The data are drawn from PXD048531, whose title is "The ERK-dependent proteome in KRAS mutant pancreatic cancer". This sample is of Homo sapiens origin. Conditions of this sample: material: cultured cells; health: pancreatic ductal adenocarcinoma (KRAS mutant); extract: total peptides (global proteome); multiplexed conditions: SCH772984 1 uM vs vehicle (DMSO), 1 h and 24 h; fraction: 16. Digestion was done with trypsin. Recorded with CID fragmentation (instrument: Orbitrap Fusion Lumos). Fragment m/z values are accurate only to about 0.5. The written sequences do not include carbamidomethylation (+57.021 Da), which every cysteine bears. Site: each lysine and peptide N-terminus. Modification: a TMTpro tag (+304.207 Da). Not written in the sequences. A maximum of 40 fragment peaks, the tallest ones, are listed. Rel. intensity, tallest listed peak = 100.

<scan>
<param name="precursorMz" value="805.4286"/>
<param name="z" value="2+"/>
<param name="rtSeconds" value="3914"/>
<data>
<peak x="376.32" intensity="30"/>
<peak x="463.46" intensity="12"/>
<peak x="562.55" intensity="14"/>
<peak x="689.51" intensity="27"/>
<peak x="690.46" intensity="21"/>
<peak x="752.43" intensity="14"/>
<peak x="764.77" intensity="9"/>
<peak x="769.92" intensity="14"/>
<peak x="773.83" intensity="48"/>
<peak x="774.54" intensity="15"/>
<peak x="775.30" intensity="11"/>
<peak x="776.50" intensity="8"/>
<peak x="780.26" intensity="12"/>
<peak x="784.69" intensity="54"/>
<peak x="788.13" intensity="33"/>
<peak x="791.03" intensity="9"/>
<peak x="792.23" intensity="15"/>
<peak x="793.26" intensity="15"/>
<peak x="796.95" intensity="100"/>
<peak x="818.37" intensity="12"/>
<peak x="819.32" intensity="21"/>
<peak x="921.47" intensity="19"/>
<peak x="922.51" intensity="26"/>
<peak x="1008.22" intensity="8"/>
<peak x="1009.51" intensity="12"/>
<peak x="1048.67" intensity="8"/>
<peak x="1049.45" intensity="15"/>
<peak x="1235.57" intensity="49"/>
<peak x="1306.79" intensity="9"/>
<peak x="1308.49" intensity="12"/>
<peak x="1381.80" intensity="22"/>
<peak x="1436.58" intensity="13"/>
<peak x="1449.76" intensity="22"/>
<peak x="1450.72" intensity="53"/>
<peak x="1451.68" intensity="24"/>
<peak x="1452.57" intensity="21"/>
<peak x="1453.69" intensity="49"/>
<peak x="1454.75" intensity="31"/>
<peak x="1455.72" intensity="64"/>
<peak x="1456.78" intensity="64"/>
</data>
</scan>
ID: ASVTEESWLGAR (confident, 99%)
Modifications: only the fixed ones; Theoretical neutral mass: 1608.8432 Da; Precursor mass error: -0.4 ppm; Explained intensity: 15%; Cleavages seen: 5 of 11; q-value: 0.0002; Neutral mass: 1608.843 Da
Explained peaks: 376.32 -> b1, 689.51 -> y6, 921.47 -> b6, 792.23 -> b5, 774.54 -> b5-H2O, 562.55 -> b3, 818.37 -> y7, 463.46 -> b2, 1048.67 -> y9